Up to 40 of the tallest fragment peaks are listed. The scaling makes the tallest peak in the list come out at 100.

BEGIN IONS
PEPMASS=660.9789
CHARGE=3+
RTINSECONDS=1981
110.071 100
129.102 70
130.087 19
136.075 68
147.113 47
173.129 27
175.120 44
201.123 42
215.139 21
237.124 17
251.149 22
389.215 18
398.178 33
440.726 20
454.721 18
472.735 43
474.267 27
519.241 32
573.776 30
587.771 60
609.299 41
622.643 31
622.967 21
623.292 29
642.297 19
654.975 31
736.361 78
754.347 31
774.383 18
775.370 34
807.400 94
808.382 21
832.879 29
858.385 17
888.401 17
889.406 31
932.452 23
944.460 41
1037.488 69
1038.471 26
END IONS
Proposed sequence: DSNARHNLEHAFDVAER
How sure: high
Modified residues: none
Measured neutral mass: 1979.915 Da
Order not shown by the fragments: S2-N7, F12-D13, V14-E16
Fragment annotation: [(175.12, "y1+"), (474.27, "y4+"), (736.36, "y6+"), (807.40, "y7+"), (944.46, "y8+"), (472.74, "y8++"), (622.64, "y16+++"), (398.18, "b7++"), (454.72, "b8++"), (1037.49, "b9+"), (519.24, "b9++"), (587.77, "b10++"), (623.29, "b11++"), (754.35, "b13++"), (642.30, "y11-NH3++"), (654.98, "precursor-H2O+++"), (110.07, "Imm-H")]

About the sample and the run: The study's record names Homo sapiens and Mus musculus. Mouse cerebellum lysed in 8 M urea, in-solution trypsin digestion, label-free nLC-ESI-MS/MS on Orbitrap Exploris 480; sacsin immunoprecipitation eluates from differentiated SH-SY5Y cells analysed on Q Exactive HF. The sample: strain: C57BL/6; material: cerebellum; genotype: Sacs knockout; extract: whole tissue lysate (8 M urea); method: Orbitrap Exploris 480. For digestion, trypsin was used. Which fragmentation method? HCD.